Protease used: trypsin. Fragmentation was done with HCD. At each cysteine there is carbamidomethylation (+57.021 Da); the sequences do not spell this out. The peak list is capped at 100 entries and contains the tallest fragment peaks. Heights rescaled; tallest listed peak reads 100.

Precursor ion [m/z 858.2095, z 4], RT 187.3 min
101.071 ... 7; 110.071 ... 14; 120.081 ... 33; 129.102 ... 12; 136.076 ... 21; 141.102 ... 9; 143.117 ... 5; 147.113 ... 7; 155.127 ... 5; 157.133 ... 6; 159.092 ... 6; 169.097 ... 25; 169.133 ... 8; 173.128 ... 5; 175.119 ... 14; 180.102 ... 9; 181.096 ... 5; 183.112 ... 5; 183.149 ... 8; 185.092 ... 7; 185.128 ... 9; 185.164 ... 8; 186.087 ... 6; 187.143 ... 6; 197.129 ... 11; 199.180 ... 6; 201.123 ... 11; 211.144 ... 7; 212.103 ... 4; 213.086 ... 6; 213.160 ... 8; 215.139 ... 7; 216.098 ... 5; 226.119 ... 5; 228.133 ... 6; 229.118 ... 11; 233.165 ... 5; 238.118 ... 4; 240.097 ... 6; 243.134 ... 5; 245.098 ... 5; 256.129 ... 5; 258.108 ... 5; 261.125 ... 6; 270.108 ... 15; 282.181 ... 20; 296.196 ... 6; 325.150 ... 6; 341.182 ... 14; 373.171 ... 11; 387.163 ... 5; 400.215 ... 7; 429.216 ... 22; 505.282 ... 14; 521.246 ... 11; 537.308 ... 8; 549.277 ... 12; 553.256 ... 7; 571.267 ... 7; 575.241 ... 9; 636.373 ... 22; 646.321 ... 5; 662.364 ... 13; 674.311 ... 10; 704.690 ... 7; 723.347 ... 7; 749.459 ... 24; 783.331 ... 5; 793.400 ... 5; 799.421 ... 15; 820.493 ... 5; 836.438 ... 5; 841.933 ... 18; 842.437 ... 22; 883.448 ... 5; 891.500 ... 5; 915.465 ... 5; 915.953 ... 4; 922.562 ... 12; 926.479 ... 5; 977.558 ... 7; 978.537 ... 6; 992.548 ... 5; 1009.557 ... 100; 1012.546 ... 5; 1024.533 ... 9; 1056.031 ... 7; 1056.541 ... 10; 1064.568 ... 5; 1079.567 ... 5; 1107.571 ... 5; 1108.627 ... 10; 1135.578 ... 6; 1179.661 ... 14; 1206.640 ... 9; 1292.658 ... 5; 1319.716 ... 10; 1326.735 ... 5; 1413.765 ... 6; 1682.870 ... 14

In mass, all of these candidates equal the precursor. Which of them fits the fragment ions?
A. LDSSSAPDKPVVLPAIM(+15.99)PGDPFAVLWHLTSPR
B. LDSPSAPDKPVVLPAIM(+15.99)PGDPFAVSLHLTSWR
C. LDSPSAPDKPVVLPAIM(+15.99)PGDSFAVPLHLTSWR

C.

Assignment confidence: high
Annotation:
  110.07 imm(H)
  120.08 imm(F)
  159.09 imm(W)
  175.12 y1
  201.12 a2
  229.12 b2
  238.12 int(PSA-H2O)
  256.13 int(PSA)
  270.11 int(PGD)
  282.18 int(LPA)
  296.20 int(PVV)
  341.18 int(PDK)
  400.22 y6++
  429.22 int(PAIM(+15.99))
  505.28 y8++
  549.28 y4
  553.26 b6-H2O
  571.27 b6
  636.37 int(PDKPVV)
  662.36 y5
  793.40 y14++
  799.42 y6
  841.93 y15++
  842.44 y15++ iso1
  915.47 y16++
  992.55 y8-NH3
  1009.56 y8
  1056.03 y19++
  1056.54 y19++ iso1
  1079.57 a11
  1107.57 b11
  1108.63 y9
  1179.66 y10
  1206.64 b12
  1319.72 b13
  1326.74 y11
  1413.77 y12
  1682.87 y15